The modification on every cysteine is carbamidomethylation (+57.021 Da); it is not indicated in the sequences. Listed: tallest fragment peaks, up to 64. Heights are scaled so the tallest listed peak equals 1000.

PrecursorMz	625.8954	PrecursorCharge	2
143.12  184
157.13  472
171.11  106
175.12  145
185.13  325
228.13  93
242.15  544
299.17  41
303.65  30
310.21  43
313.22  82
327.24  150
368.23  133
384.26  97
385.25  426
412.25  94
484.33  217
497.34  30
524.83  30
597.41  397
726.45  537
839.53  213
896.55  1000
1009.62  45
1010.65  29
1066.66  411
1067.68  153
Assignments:
ion	m/z
y8	896.55
b3	242.15
y6	726.45
a2	157.13
y3	385.25
y10	1066.66
y5	597.41
b2	185.13
y4	484.33
y7	839.53
LG-28 internal	143.12
y1	175.12
y3-17	368.23
LG internal	171.11
a5	384.26
b5	412.25
GLG internal	228.13
IVP internal	310.21
y10-18^2	524.83
Putative peptide: ALGLGLEIVPIR, very strong, 99%
Mods: none
Molecular formula: C58H103N15O15
Error: +0.4 ppm
Explained intensity: 91%
Bonds covered: 9 of 11
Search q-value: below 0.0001
Protein match: Porphobilinogen deaminase (hemC, A0A9R0NQZ3)
Protein's organism: Amycolatopsis mediterranei
Observed mass: 1249.776 Da
Stretches of unproven order: A1-L2, P10-I11

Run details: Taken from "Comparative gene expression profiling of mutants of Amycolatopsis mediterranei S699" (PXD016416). Origin (species): Amycolatopsis mediterranei S699. Cells lysed in SDS/DTT buffer with heat-freeze cycles and bead beating, acetone/TCA precipitation, trypsin digestion (in-solution or in-gel), nanoLC C18 reversed-phase with data-dependent MS/MS on an Orbitrap. Conditions of this sample: material: cells. Proteins were digested with trypsin. Run on Q Exactive.